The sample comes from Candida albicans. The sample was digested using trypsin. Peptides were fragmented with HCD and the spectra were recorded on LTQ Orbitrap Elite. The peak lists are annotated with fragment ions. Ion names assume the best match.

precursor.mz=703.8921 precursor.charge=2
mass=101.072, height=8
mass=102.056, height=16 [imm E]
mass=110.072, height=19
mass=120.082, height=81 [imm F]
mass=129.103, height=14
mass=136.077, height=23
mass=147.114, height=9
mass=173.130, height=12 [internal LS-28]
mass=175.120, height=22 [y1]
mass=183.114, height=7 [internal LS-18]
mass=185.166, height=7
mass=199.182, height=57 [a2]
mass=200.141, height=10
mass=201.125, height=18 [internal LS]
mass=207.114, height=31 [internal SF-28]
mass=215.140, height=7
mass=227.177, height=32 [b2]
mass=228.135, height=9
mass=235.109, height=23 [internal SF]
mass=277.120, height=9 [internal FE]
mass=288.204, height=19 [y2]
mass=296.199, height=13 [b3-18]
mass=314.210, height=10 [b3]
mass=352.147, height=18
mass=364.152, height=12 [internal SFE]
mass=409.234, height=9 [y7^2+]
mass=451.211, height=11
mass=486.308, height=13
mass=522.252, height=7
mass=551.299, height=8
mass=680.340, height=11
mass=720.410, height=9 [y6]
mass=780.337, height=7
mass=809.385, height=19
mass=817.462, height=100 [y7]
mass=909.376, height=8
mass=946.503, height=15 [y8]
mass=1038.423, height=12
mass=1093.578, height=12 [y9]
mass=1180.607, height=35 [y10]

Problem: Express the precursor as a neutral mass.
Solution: (m/z − 1.00728) × 2 = 1405.770 Da.

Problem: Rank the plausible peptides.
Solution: LLSFEPGFVEIR, firm

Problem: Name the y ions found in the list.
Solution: y1, y2, y6, y7, y8, y9 and y10.

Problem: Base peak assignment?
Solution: The ion y7 accounts for m/z 817.462: the last 7 residues (PGFVEIR), charge 1+.

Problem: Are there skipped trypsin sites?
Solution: Missed cleavages: none.